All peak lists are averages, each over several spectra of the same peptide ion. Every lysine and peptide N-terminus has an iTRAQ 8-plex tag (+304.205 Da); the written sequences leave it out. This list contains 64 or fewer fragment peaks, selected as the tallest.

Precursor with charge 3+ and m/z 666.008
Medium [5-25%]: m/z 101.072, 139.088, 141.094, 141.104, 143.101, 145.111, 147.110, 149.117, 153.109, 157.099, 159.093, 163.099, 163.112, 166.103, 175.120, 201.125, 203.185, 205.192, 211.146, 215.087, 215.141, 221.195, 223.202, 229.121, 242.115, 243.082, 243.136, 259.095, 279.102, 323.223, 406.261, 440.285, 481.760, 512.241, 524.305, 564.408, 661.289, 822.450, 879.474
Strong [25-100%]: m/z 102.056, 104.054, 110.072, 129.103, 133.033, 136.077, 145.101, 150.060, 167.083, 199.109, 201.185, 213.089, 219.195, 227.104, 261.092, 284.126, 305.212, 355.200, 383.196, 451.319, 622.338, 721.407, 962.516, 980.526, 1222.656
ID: TTDVTGTIELPEGVEM
Match confidence: 99%
Next best: none
Modified residues: only the fixed ones
Backbone bonds with an ion: 10 of 15
Peak annotations:
* 284.126 = PEG internal
* 150.060 = y1
* 622.338 = b3
* 261.092 = y2-H2O
* 102.056 = E immonium
* 104.054 = M immonium
* 721.407 = b4
* 962.516 = b7-H2O
* 1222.656 = b9
* 980.526 = b7
* 383.196 = PEGV internal
* 305.212 = tag ion
* 879.474 = b6
* 406.261 = b1
* 822.450 = b5
* 512.241 = PEGVE internal
* 661.289 = y6
* 279.102 = y2

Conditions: Sample from Escherichia coli. Acquired with HCD fragmentation.